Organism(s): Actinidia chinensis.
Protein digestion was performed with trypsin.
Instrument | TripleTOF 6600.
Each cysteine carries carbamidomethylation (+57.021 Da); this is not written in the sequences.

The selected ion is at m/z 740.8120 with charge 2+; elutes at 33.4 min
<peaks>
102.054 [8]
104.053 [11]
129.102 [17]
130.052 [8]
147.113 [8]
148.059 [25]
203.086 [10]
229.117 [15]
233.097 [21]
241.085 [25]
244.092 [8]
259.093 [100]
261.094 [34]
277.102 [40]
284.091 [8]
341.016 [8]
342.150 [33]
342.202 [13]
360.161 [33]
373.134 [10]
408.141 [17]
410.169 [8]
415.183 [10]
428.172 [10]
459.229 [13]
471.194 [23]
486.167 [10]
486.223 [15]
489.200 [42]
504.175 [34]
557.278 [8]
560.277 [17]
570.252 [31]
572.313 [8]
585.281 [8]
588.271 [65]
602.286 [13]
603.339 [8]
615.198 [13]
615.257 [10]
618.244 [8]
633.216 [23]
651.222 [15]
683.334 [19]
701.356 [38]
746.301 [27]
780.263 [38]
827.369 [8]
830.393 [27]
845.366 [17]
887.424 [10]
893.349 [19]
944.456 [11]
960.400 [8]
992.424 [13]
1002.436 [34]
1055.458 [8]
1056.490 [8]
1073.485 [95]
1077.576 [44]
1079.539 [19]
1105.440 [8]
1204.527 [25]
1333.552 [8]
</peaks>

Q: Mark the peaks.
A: 259.09: y2-H2O, 1073.49: b10, 588.27: b5, 489.20: b4, 277.10: y2, 701.36: b6, 780.26: y7, 261.09: b2, 1002.44: b9, 360.16: b3, 342.15: b3-H2O, 570.25: b5-H2O, 830.39: b7, 1204.53: b11, 148.06: y1, 471.19: b4-H2O, 633.22: y6-H2O, 233.10: a2, 683.33: b6-H2O, 893.35: y8, 408.14: y3, 229.12: internal VE, 651.22: y6, 342.20: internal EVI, 459.23: internal MVEV, 992.42: y9, 104.05: immonium M, 887.42: b8, 373.13: internal EGDA, 415.18: internal IEGD, 1333.55: b12, 102.05: a1, 130.05: y1-H2O, 244.09: internal GDA, 1055.46: b10-H2O

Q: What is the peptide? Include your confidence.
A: EMVEVIEGDAMEE, almost certain, 99%